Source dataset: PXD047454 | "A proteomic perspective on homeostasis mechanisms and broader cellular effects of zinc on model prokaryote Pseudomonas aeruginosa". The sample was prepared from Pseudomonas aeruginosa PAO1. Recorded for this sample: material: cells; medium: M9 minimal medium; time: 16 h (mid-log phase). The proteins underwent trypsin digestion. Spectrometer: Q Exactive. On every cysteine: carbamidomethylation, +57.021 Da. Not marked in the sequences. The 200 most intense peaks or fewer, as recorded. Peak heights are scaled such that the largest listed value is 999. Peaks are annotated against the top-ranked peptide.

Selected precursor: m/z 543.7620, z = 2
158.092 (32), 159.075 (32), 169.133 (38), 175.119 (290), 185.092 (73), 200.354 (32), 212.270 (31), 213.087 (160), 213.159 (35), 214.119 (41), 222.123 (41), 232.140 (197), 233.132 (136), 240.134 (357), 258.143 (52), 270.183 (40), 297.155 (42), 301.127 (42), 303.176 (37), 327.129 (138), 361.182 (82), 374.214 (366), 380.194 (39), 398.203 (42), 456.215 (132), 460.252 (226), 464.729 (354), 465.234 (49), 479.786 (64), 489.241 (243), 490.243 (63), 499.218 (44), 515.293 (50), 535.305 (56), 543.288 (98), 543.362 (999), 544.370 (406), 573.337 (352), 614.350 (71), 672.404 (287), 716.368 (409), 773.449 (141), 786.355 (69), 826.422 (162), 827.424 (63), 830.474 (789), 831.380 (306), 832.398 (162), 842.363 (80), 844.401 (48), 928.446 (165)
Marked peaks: {"175.119": "y1", "303.176": "y2", "374.214": "y3", "489.241": "y4", "716.368": "y6", "928.446": "y8", "464.729": "y8^2", "159.075": "b2", "158.092": "y1-NH3", "456.215": "y8-NH3^2", "327.129": "int(PDN)", "465.234": "y8^2 isotope", "490.243": "y4 isotope"}
Likeliest peptide: SAPDNLDAQR [99%]
Mods: none | Elemental formula: C43H71N15O18 | Theoretical neutral mass: 1085.5102 Da
Likely interfering peptide: EKGTVLVEGR, charge 2, m/z 544.31; its peaks: y2 232.140, b2 258.143, y3 361.182, y4 460.252, y5 573.337, y6 672.404, y7 773.449, y8 830.474